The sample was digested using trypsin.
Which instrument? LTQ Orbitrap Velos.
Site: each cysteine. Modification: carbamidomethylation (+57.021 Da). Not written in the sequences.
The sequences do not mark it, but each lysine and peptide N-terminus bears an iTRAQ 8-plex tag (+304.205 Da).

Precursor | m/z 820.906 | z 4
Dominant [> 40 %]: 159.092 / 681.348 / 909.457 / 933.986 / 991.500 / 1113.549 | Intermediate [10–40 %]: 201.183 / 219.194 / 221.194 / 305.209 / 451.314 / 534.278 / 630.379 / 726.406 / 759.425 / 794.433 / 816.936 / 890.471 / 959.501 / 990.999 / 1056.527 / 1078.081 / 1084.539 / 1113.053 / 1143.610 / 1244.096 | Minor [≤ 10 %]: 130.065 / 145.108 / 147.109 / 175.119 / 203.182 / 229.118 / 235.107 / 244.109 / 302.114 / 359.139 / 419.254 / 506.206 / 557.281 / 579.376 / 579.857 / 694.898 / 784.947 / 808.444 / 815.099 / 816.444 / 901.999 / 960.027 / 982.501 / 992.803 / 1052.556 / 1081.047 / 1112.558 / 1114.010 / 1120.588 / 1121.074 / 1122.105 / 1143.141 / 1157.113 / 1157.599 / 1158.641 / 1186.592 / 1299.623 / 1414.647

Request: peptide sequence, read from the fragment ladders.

At charge 4+, a precursor m/z of 820.906 gives a neutral mass of 3279.595 Da.

Take water plus a proton (19.018) as the start and read the y series from the C-terminus:
y1 451.314: +432.296 = K(+304.21)
y2 579.376: +128.062 = Q
y3 726.406: +147.030 = M(+15.99)
Beyond the last y ion, up to the whole peptide (MH+): 2554.20 = an unresolved gap

The b series goes from the N-terminus, and its starting value is a proton (1.007):
b1 419.254: +418.247 = N with the terminal +304.21
b2 534.278: +115.024 = D
b3 681.348: +147.070 = F
b4 794.433: +113.085 = L/I
b5 909.457: +115.024 = D
b6 1056.527: +147.070 = F
b7 1113.549: +57.022 = G
b8 1299.623: +186.074 = W
b9 1414.647: +115.024 = D

Given the precursor mass, the b ion at 1414.647 and the y ion at 726.406 break bonds that are 1140.56 apart: an unresolved gap

What the steps support is NDFLDFGWD(1140.56 Da)M[+15.9949]QK; they leave the rest open. Mass does not tell L from I, so L stands for either.

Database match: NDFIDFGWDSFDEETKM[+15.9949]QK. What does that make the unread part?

1140.56 Da is SFDEETK[+304.2054], whose residues add up to 1140.561.
Total: 3279.616 Da calculated, 3279.595 Da from the precursor.

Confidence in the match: firm, 99%
Identified fragments:
- y(1), 451.314
- y(2), 579.376
- y(3), 726.406
- y(4)²⁺, 579.857
- y(5)²⁺, 630.379
- y(6)²⁺, 694.898
- y(7)²⁺, 759.425
- y(8)²⁺, 816.936
- y(9)²⁺, 890.471
- y(10)²⁺, 933.986
- y(11)²⁺, 991.500
- y(12)²⁺, 1084.539
- y(13)²⁺, 1113.053
- y(14)²⁺, 1186.592
- y(15)²⁺, 1244.096
- b(1), 419.254
- b(2), 534.278
- b(3), 681.348
- b(4), 794.433
- b(5), 909.457
- b(6), 1056.527
- b(7), 1113.549
- b(8), 1299.623
- b(9), 1414.647
- y(11)-CH4SO²⁺, 959.501
- y(11)-H2O²⁺, 982.501
- y(13)-CH4SO²⁺, 1081.047
- ID internal, 229.118
- SF internal, 235.107
- GW internal, 244.109
- WD internal, 302.114
- imm. W, 159.092
- intact tag, 305.209